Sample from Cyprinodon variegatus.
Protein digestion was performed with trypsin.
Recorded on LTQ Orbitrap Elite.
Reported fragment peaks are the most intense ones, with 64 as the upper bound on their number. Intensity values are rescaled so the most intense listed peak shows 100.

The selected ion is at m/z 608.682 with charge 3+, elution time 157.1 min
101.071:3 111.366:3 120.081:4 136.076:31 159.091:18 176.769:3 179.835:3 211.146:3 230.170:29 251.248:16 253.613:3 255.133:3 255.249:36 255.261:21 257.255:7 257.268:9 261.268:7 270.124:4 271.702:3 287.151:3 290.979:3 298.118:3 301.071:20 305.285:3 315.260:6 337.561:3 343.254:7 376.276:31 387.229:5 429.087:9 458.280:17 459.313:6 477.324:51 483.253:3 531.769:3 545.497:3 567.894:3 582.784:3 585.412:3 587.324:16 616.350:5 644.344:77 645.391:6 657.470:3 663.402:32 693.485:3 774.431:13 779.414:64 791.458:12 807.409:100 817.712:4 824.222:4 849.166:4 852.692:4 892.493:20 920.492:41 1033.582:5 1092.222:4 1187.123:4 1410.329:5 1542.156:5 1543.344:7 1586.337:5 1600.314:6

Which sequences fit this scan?
[+229.1629]-LDEGYLIQWTK[+229.1629]
Est. probability: 99%

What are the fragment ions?
101.071 immonium Q, 136.076 immonium Y, 159.091 immonium W, 230.170 tag ion, 315.260 a1, 343.254 b1, 376.276 y1, 387.229 y4-H2O(2+), 458.280 b2, 459.313 y2-H2O, 477.324 y2, 587.324 b3, 616.350 a4, 644.344 b4, 645.391 y3-H2O, 663.402 y3, 774.431 y4-NH3, 779.414 a5, 791.458 y4, 807.409 b5, 892.493 a6, 920.492 b6, 1033.582 b7

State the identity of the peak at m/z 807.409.
You are looking at b5 at m/z 807.409, which corresponds to the first 5 residues (LDEGY), charge 1+.

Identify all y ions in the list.
y1, y2, y3 and y4.

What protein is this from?
hexokinase (A0A3Q2CRP7), residues 163 to 173.

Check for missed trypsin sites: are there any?
Count: 0.